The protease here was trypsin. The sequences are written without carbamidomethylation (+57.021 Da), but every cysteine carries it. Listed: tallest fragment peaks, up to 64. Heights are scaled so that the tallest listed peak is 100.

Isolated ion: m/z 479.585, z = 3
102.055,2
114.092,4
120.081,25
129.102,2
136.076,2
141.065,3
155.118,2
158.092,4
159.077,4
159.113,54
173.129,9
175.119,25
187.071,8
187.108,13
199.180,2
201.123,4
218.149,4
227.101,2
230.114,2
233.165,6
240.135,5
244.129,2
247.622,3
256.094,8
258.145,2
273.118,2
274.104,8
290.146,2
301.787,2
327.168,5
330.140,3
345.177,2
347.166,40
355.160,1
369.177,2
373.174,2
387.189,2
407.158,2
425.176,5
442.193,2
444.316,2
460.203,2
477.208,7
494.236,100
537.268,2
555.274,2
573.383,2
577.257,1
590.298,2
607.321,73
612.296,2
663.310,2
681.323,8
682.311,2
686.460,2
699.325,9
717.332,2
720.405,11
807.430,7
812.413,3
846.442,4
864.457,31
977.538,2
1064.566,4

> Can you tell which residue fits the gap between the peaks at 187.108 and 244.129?
Observed difference: 57.021. Matching residue: glycine (G). Residue mass: 57.021.

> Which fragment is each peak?
175.119 -> y1 +R, 290.146 -> y2 +D, 347.166 -> y3 +G, 494.236 -> y4 +F, 247.622 -> y4²⁺, 607.321 -> y5 +L, 720.405 -> y6 +I, 807.430 -> y7 +S, 864.457 -> y8 +G, 977.538 -> y9 +L, 1064.566 -> y10 +S, 187.108 -> b2 +SV, 244.129 -> b3 +G, 373.174 -> b4 +E, 460.203 -> b5 +S, 717.332 -> b8 +LGS, 158.092 -> y1-NH3, 273.118 -> y2-NH3, 330.140 -> y3-NH3, 477.208 -> y4-NH3, 590.298 -> y5-NH3, 846.442 -> y8-H2O, 355.160 -> b4-H2O, 442.193 -> b5-H2O, 555.274 -> b6-H2O, 612.296 -> b7-H2O, 699.325 -> b8-H2O, 812.413 -> b9-H2O, 159.113 -> a2, 345.177 -> a4, 159.077 -> GE-CO internal, 173.129 -> SL-CO internal, 187.071 -> GE internal, 201.123 -> SL internal, 240.135 -> SLG-H2O internal, 256.094 -> GES-H2O internal, 258.145 -> SLG internal, 274.104 -> GES internal, 387.189 -> GESL internal, 102.055 -> imm E, 120.081 -> imm F

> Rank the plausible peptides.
{"SVGESLGSILFGDR": 0.99}

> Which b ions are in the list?
b2, b3, b4, b5 and b8.

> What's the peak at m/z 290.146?
What appears at m/z 290.146 is y2, namely the last 2 residues (DR), charge 1+.